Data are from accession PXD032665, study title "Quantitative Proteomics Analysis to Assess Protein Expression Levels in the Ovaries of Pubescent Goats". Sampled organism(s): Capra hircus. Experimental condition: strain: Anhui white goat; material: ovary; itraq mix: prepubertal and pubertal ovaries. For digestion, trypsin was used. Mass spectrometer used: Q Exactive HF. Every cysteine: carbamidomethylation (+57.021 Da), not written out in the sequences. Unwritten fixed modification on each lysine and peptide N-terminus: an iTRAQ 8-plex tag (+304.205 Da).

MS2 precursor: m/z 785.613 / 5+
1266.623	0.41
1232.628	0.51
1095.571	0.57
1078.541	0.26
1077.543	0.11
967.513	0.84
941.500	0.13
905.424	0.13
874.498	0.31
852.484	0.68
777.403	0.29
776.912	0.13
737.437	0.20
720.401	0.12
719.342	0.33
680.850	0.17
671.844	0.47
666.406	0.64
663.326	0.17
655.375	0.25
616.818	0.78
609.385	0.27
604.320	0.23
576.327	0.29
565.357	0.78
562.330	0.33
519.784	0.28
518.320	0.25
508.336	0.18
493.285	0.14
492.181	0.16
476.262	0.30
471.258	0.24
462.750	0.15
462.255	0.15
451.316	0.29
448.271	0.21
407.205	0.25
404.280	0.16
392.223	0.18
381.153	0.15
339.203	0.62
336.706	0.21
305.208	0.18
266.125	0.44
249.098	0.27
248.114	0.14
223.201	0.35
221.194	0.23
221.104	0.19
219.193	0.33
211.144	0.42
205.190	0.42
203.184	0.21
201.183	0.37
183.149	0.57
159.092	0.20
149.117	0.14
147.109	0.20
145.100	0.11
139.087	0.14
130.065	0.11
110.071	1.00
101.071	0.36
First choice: VNHQTGPIVWGEPGTN[+0.9840]GQHAFYQLIHQGTK
Match confidence: 0.70
Lower-ranked matches: VNHQTGPIVWGEPGTNGQHAFYQLIHQGTK selected as M+1, 0.15
Precursor neutral mass: 3923.029 Da
Labelled peaks under the best match:
* 110.07 = Imm-H
* 101.07 = Imm-Q
* 874.50 = y5
* 451.32 = y1
* 576.33 = b8²⁺
* 519.78 = b7²⁺
* 609.39 = y3
* 655.38 = b3
* 518.32 = b2
* 471.26 = b6²⁺
* 737.44 = y4
* 159.09 = Imm-W
* 392.22 = b4²⁺
* 404.28 = b1
* 462.75 = b6-NH3²⁺
* 462.26 = b6-H2O²⁺
* 941.50 = b6